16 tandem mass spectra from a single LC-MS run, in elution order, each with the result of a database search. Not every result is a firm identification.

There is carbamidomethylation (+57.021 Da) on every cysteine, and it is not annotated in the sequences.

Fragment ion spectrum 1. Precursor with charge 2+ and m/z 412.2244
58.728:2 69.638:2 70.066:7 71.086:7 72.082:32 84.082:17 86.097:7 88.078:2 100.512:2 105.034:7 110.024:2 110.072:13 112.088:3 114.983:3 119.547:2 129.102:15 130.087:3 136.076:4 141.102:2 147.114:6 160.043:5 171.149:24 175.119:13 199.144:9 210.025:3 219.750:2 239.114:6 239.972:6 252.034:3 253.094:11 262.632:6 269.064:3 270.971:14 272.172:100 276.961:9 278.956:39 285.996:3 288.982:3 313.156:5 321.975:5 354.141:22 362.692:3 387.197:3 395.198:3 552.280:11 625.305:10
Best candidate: VVTHDPR, probability 0.99
Mass error: -0.7 ppm | Bonds covered: 6 of 6 | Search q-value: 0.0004
Peaks accounted for: 272.17: y2 | 72.08: V immonium | 171.15: a2 | 354.14: THD internal | 175.12: y1 | 110.07: H immonium | 253.09: HD internal | 552.28: b5 | 625.31: y5 | 199.14: b2 | 70.07: P immonium | 239.11: TH internal | 262.63: y4++ | 313.16: y5++ | 112.09: R-NH3 immonium | 387.20: y3 | 362.69: y6++

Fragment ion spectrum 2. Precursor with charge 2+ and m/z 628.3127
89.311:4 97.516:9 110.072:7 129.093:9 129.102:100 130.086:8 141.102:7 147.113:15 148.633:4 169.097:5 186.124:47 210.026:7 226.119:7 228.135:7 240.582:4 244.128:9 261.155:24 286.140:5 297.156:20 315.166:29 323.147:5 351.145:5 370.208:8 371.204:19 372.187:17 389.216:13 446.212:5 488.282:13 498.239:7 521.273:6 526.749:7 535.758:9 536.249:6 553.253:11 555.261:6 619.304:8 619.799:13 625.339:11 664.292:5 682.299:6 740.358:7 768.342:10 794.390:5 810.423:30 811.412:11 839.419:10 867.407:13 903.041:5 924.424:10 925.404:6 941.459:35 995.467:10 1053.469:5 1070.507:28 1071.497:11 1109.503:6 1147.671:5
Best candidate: GKEMGQHVQNK, probability 0.99
Mass error: -2.4 ppm | Bonds covered: 8 of 10 | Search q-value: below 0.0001
Peaks accounted for: 129.10: y1-H2O | 186.12: b2 | 941.46: y8 | 810.42: y7 | 315.17: b3 | 1070.51: y9 | 261.16: y2 | 297.16: b3-H2O | 371.20: y3-H2O | 372.19: y3-NH3 | 147.11: y1 | 867.41: b8 | 389.22: y3 | 488.28: y4 | 619.80: parent-NH3++ | 625.34: y5 | 768.34: b7 | 924.42: y8-NH3 | 995.47: b9 | 839.42: a8 | 535.76: y9++ | 244.13: y2-NH3 | 130.09: y1-NH3 | 619.30: parent-H2O++ | 526.75: y9-H2O++ | 110.07: H immonium | 228.14: VQ internal | 498.24: b9++ | 1109.50: b10 | 555.26: b10++ | 1053.47: y9-NH3 | 169.10: b2-NH3 | 323.15: GQH internal | 446.21: b4

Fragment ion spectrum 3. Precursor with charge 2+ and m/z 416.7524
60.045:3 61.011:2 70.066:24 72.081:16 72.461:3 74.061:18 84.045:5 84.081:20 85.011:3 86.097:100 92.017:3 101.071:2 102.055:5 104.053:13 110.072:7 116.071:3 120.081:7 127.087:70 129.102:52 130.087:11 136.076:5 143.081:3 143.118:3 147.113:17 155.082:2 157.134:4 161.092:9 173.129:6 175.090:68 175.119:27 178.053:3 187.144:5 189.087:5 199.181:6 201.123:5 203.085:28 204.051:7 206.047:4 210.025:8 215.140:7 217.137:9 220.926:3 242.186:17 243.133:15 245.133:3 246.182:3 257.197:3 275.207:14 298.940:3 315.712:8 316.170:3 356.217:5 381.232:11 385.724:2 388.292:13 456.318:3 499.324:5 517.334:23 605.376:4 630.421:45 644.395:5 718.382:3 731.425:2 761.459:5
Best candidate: AMIELKK, probability 0.99
Mass error: +1.7 ppm | Bonds covered: 6 of 6 | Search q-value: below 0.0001
Peaks accounted for: 86.10: L/I immonium | 175.09: a2 | 129.10: y1-H2O | 630.42: y5 | 203.09: b2 | 517.33: y4 | 84.08: K-NH3 immonium | 242.19: LK internal | 147.11: y1 | 243.13: IE internal | 275.21: y2 | 388.29: y3 | 104.05: M immonium | 130.09: y1-NH3 | 381.23: y6++ | 217.14: MI-CO internal | 315.71: y5++ | 215.14: IE-CO internal | 499.32: y4-H2O | 84.05: E-H2O immonium | 356.22: IEL internal | 761.46: y6 | 102.06: E immonium | 257.20: y2-H2O | 316.17: b3 | 245.13: MI internal

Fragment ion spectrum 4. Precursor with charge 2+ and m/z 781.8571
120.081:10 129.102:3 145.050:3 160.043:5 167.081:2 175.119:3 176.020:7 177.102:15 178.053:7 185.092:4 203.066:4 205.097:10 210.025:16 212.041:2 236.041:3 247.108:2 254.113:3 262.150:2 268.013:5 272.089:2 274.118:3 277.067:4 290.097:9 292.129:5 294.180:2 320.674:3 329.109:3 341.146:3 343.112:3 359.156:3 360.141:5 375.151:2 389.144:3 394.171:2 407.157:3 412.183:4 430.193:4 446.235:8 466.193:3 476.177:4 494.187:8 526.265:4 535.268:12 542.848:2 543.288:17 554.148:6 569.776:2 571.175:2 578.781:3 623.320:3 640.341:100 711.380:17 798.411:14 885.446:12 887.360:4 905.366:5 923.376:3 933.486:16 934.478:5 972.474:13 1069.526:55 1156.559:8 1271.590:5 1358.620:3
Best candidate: GFSDSPSSSAPPPSSR, probability 0.99
Mass error: -0.8 ppm | Bonds covered: 13 of 15 | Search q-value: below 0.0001
Peaks accounted for: 640.34: y6 | 1069.53: y11 | 543.29: y5 | 711.38: y7 | 177.10: a2 | 798.41: y8 | 972.47: y10 | 535.27: y11++ | 885.45: y9 | 120.08: F immonium | 205.10: b2 | 290.10: SDS internal | 446.24: y4 | 1156.56: y12 | 494.19: b5 | 1271.59: y13 | 292.13: b3 | 905.37: b10-H2O | 185.09: SP internal | 430.19: PSSSA internal | 476.18: b5-H2O | 203.07: SD internal | 526.27: y5-NH3 | 923.38: b10 | 389.14: b4-H2O | 175.12: y1 | 1358.62: y14 | 407.16: b4 | 466.19: a5 | 623.32: y6-NH3 | 578.78: y12++ | 359.16: SPSS internal | 274.12: b3-H2O | 569.78: y12-H2O++ | 167.08: SP-H2O internal | 262.15: y2 | 272.09: SDS-H2O internal

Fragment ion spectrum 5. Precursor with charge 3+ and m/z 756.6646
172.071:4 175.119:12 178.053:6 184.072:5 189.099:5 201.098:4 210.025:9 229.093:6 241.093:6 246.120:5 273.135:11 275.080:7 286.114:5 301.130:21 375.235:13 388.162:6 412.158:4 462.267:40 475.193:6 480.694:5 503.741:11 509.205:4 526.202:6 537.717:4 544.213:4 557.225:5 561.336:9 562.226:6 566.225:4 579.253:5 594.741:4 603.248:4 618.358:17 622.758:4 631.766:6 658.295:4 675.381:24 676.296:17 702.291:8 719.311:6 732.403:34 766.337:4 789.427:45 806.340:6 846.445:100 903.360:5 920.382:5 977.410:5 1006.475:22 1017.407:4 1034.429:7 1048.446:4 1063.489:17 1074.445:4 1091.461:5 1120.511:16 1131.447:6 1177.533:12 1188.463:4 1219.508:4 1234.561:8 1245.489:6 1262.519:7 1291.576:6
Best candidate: HYSSSRSGGGGGGGGCGGGGGVSSLR selected as M+1, probability 0.90
Bonds covered: 19 of 25
Peaks accounted for: 846.45: y10 | 789.43: y9 | 462.27: y4 | 732.40: y8 | 675.38: y7 | 1006.48: y11 | 301.13: b2 | 1063.49: y12 | 618.36: y6 | 1120.51: y13 | 375.24: y3 | 1177.53: y14 | 175.12: y1 | 503.74: y11++ | 273.14: a2 | 561.34: y5 | 1234.56: y15 | 275.08: GGC internal | 562.23: b5 | 229.09: b4-H2O++ | 475.19: b4 | 1291.58: y16 | 388.16: b3 | 544.21: b5-H2O | 766.34: y20-H2O++ | 622.76: b15-NH3++ | 172.07: GGG internal

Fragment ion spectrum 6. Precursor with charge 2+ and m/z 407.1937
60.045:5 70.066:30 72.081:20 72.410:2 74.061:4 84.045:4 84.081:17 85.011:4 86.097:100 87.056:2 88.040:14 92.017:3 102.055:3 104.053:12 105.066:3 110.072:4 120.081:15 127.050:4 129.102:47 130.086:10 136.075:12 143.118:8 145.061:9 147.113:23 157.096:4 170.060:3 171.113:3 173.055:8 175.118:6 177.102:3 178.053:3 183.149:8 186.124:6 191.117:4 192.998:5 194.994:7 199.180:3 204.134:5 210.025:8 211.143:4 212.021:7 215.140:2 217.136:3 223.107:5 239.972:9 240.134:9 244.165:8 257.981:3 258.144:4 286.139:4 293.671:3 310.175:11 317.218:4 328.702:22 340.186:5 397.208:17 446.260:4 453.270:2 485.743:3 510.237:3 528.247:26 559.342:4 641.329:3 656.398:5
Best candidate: DGLMSYK, probability 0.98
Mass error: -1.2 ppm | Bonds covered: 5 of 6 | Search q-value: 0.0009
Peaks accounted for: 86.10: L/I immonium | 129.10: y1-H2O | 528.25: y4 | 147.11: y1 | 397.21: y3 | 84.08: K-NH3 immonium | 88.04: a1 | 136.08: Y immonium | 104.05: M immonium | 310.18: y2 | 130.09: y1-NH3 | 145.06: a2 | 143.12: GL-CO internal | 173.06: b2 | 60.05: S immonium | 286.14: b3 | 258.14: a3 | 641.33: y5 | 171.11: GL internal | 510.24: y4-H2O

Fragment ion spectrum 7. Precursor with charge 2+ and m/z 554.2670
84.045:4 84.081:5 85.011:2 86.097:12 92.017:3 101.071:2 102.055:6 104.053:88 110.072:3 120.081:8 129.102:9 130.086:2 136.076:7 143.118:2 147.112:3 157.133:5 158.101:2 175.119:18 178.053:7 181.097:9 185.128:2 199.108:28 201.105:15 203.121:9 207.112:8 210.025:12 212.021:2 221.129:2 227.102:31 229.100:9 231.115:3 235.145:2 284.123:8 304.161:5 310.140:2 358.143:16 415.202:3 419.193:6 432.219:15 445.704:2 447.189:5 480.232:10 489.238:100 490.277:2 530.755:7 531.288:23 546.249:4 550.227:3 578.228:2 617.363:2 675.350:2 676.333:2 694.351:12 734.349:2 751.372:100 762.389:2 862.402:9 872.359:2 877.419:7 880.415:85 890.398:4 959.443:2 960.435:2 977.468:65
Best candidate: MVDSNAPFAR, probability 0.99
Mass error: +1.4 ppm | Bonds covered: 5 of 9 | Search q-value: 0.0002
Peaks accounted for: 104.05: M immonium | 175.12: y1 | 480.23: y9-NH3++ | 203.12: a2 | 120.08: F immonium | 877.42: y8 | 231.12: b2 | 762.39: y7 | 490.28: y4 | 959.44: y9-NH3 | 675.35: y6

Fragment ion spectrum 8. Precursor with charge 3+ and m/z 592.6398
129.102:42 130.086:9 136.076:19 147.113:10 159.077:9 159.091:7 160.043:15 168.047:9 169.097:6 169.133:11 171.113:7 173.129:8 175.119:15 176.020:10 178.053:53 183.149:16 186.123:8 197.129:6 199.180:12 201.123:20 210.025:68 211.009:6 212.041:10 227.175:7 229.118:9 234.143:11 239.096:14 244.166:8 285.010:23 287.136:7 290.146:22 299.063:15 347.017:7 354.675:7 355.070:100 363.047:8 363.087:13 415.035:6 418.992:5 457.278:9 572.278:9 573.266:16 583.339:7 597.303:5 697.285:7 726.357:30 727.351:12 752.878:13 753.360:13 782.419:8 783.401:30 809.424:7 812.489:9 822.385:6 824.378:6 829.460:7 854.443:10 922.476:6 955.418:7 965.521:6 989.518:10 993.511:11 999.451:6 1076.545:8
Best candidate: ASIGNEKSPDESTIISK, probability 0.90
Mass error: +1.5 ppm | Bonds covered: 7 of 16 | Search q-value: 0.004
Peaks accounted for: 129.10: y1-H2O | 752.88: y14++ | 234.14: y2 | 989.52: y9 | 147.11: y1 | 159.08: b2 | 130.09: y1-NH3 | 572.28: b6 | 244.17: a3 | 1076.55: y10 | 809.42: y15++

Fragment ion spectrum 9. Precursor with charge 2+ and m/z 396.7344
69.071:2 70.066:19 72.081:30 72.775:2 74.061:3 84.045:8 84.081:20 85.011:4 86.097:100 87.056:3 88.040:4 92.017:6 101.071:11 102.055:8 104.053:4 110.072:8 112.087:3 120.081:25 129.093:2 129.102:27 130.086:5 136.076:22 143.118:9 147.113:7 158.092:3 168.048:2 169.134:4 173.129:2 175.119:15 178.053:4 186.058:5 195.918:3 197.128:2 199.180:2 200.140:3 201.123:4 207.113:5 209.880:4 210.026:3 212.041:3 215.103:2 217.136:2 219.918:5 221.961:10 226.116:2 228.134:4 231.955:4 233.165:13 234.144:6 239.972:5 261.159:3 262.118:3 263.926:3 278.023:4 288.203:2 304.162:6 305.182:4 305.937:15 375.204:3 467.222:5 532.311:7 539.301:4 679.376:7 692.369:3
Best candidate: LFNLASK, probability 0.50; or IFNLASK, probability 0.50
The I/L forms fit the peaks equally well.
Peaks accounted for (first sequence): 86.10: L/I immonium | 129.10: y1-H2O | 120.08: F immonium | 84.08: K-NH3 immonium | 233.17: a2 | 532.31: y5 | 147.11: y1 | 679.38: y6 | 234.14: y2 | 130.09: y1-NH3 | 305.18: y3 | 201.12: y4-NH3++ | 87.06: N immonium | 261.16: b2 | 375.20: b3

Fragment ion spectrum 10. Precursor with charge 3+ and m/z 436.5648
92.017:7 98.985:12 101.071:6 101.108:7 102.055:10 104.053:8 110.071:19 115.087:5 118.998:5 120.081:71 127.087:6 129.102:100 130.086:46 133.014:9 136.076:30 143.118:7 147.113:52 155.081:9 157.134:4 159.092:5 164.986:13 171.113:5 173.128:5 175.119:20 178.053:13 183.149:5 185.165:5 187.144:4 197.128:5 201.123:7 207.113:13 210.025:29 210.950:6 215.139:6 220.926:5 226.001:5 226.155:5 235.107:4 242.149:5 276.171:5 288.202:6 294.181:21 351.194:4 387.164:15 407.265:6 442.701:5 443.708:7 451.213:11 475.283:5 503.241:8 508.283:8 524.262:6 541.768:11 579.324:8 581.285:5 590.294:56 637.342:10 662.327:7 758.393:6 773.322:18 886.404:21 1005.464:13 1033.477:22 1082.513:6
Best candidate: KPGMTRDDLFK, probability 0.99
Mass error: +1.7 ppm | Bonds covered: 5 of 10 | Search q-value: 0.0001
Peaks accounted for: 129.10: y1-H2O | 120.08: F immonium | 590.29: y10++ | 147.11: y1 | 130.09: y1-NH3 | 294.18: y2 | 387.16: RDD internal | 451.21: b8++ | 541.77: y9++ | 104.05: M immonium | 101.11: a1 | 407.27: y3 | 442.70: b8-NH3++ | 581.29: b10++ | 226.16: b2 | 276.17: y2-H2O

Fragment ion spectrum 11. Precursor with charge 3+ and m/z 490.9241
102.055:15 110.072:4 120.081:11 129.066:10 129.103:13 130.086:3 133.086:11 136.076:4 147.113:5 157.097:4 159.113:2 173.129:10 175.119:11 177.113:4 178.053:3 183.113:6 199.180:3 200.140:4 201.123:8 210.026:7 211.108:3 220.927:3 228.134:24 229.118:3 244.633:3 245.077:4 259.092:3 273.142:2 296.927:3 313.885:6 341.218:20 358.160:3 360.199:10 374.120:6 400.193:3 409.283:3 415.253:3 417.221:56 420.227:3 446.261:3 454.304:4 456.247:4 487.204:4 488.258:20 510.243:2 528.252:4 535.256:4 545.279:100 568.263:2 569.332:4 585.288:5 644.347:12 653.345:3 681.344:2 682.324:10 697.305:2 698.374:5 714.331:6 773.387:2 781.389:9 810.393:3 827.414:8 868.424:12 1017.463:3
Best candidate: INLLDEEVGAGGQR, probability 0.99
Mass error: +2.1 ppm | Bonds covered: 11 of 13 | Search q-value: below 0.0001
Peaks accounted for: 545.28: y6 | 417.22: y4 | 228.13: b2 | 488.26: y5 | 341.22: b3 | 102.06: E immonium | 129.10: VG-CO internal | 644.35: y7 | 175.12: y1 | 129.07: GA internal | 360.20: y3 | 827.41: b7 | 201.12: LD-CO internal | 374.12: DEE internal | 698.37: b6 | 157.10: VG internal | 454.30: b4 | 528.25: y6-NH3 | 200.14: a2 | 569.33: b5 | 245.08: DE internal | 487.20: LDEE internal | 456.25: NLLD internal | 244.63: y5++ | 358.16: LDE internal | 211.11: b2-NH3 | 259.09: EE internal | 400.19: y4-NH3 | 1017.46: y10 | 229.12: LD internal | 810.39: b7-NH3 | 773.39: y8 | 273.14: y6++ | 681.34: b6-NH3

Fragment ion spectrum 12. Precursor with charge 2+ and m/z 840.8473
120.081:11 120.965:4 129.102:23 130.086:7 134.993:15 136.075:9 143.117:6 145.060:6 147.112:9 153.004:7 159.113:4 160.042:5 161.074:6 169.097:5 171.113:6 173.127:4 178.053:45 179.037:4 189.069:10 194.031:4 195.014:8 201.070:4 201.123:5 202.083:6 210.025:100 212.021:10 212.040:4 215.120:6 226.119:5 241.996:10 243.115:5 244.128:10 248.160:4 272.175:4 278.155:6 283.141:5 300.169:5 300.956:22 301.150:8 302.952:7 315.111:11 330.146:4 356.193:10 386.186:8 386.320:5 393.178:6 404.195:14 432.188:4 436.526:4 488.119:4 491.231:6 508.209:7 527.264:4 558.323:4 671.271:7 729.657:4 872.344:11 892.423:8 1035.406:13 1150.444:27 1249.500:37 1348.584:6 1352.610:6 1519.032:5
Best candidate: GMSGVVDYSNYDDMK, probability 0.99
Mass error: -0.4 ppm | Bonds covered: 11 of 14 | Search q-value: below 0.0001
Peaks accounted for: 1249.50: y10 | 1150.44: y9 | 129.10: y1-H2O | 404.20: a5 | 1035.41: y8 | 315.11: b4-H2O | 872.34: y7 | 244.13: SGV internal | 189.07: b2 | 147.11: y1 | 136.08: Y immonium | 130.09: y1-NH3 | 508.21: y4 | 671.27: y5 | 278.16: y2 | 161.07: a2 | 393.18: y3 | 1348.58: y11 | 226.12: SGV-H2O internal | 432.19: b5

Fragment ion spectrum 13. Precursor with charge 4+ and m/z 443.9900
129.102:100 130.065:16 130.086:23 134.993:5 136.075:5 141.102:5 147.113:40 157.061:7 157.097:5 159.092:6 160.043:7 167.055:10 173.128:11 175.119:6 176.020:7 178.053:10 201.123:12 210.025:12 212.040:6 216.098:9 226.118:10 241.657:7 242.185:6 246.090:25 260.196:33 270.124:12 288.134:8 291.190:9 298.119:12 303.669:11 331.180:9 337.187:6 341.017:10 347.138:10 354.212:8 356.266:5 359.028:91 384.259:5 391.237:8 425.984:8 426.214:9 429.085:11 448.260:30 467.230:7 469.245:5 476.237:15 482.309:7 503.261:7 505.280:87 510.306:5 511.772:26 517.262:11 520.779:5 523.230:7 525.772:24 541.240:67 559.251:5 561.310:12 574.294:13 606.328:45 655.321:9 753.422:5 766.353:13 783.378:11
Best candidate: EWKDPQKGVVTGGMIK, probability 0.90
Mass error: +1.0 ppm | Bonds covered: 7 of 15 | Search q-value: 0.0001
Peaks accounted for: 129.10: y1-H2O | 505.28: y5 | 541.24: b4-H2O | 606.33: y6 | 147.11: y1 | 260.20: y2 | 448.26: y4 | 246.09: GGM internal | 525.77: b9-H2O++ | 130.09: y1-NH3 | 476.24: b8-H2O++ | 766.35: b6-H2O | 201.12: VT internal | 298.12: b2-H2O | 173.13: VT-CO internal | 303.67: y6++ | 347.14: TGGM internal | 226.12: PQ internal | 426.21: b3-H2O | 216.10: TGG internal | 391.24: y3 | 354.21: PQK internal | 288.13: a2 | 159.09: W immonium | 242.19: y2-H2O | 384.26: KGVV internal | 157.10: GV internal | 559.25: b4 | 510.31: PQKGV internal

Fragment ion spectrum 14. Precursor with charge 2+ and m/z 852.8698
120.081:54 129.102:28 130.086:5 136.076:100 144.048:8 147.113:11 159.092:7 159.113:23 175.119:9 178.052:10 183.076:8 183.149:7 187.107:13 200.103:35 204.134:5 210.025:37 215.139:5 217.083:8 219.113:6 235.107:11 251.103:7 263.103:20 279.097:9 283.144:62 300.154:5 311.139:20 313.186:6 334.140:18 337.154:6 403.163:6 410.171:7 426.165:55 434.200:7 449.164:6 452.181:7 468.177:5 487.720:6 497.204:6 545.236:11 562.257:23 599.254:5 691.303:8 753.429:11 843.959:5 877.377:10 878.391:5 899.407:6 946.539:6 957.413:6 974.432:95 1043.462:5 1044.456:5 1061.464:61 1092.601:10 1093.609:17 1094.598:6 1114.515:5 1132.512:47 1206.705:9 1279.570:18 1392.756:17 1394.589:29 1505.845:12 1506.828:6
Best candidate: YFDFASPWEQRSDG, probability 0.99
Mass error: +2.0 ppm | Bonds covered: 8 of 13 | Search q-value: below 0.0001
Peaks accounted for: 136.08: Y immonium | 974.43: y8 | 283.14: a2 | 1061.46: y9 | 426.17: b3 | 120.08: F immonium | 1394.59: y12 | 562.26: y5 | 263.10: FD internal | 311.14: b2 | 334.14: DFA internal | 1279.57: y11 | 235.11: FD-CO internal | 545.24: y5-NH3 | 877.38: y7 | 691.30: y6 | 410.17: FDF internal | 434.20: y4 | 159.09: W immonium | 487.72: y8++ | 219.11: FA internal | 957.41: y8-NH3 | 1043.46: y9-H2O

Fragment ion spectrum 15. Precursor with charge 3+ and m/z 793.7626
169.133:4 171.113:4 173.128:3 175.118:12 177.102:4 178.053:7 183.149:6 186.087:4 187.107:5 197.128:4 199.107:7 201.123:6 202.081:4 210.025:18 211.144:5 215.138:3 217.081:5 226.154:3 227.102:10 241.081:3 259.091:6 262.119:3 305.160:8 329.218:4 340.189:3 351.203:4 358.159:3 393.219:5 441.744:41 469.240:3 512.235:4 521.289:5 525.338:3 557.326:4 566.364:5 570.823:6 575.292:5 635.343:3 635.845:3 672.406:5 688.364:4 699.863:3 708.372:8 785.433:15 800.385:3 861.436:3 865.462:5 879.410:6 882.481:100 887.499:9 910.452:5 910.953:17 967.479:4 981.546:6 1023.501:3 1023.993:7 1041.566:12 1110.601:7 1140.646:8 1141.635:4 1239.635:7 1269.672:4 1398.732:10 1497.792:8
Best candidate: KLSPVFTGGPGVEEVPPIWVDR, probability 0.99
Mass error: +1.1 ppm | Bonds covered: 12 of 21 | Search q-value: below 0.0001
Peaks accounted for: 882.48: y7 | 441.74: y7++ | 785.43: y6 | 175.12: y1 | 1041.57: b11 | 1398.73: b14 | 887.50: b9 | 1140.65: b12 | 708.37: PPIWVD internal | 1497.79: b15 | 1110.60: y9 | 1239.64: y10 | 570.82: b12++ | 201.12: LS internal | 981.55: y8 | 259.09: EE internal | 183.15: PI-CO internal | 575.29: y4 | 865.46: y7-NH3 | 521.29: b11++ | 393.22: y6++ | 211.14: PI internal | 672.41: b6 | 1269.67: b13 | 329.22: b3 | 197.13: PV internal | 512.24: PGVEE internal | 169.13: PV-CO internal | 635.85: b13++ isotope | 525.34: b5 | 241.08: EE-H2O internal | 635.34: b13++ | 358.16: VEE internal | 173.13: LS-CO internal | 699.86: b14++

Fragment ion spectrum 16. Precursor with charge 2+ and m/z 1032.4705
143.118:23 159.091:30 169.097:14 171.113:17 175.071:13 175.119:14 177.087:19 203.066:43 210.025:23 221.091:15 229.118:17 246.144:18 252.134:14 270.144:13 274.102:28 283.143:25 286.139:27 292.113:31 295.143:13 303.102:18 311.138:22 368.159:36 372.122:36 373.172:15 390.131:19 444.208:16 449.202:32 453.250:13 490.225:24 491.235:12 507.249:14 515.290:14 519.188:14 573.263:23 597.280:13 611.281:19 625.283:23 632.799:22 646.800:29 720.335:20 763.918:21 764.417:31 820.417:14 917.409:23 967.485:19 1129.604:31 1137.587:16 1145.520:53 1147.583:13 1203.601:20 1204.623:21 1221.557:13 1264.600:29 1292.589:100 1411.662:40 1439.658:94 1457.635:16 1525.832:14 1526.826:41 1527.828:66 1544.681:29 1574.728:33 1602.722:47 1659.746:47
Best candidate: APTNDRFDDLFFYGIDSA, probability 0.99
Mass error: -0.4 ppm | Bonds covered: 10 of 17 | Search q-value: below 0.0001
Peaks accounted for: 1292.59: b11 | 1439.66: b12 | 1145.52: b10 | 1602.72: b13 | 1659.75: b14 | 1411.66: a12 | 368.16: FYG internal | 1574.73: a13 | 449.20: YGID internal | 292.11: y3 | 646.80: b11++ | 1264.60: a11 | 274.10: y3-H2O | 286.14: GID internal | 917.41: b8 | 625.28: y6 | 573.26: b10++ | 720.34: b12++ | 177.09: y2 | 444.21: y5-H2O | 373.17: GIDS internal | 169.10: b2 | 252.13: b3-H2O | 270.14: b3
Likely also present: TSWFSCCGLFDVVTGSSR (2+, m/z 1033.46): 175.12: y1 | 507.25: y5 | 820.42: y8 | 967.49: y9 | 1137.59: y11 | 1544.68: y14

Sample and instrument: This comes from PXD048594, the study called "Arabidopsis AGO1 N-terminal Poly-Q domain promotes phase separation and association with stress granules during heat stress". Derived from Arabidopsis thaliana. Sample conditions: material: seedlings, GFP immunoprecipitate. For digestion, trypsin was used. Instrument: Q Exactive Plus.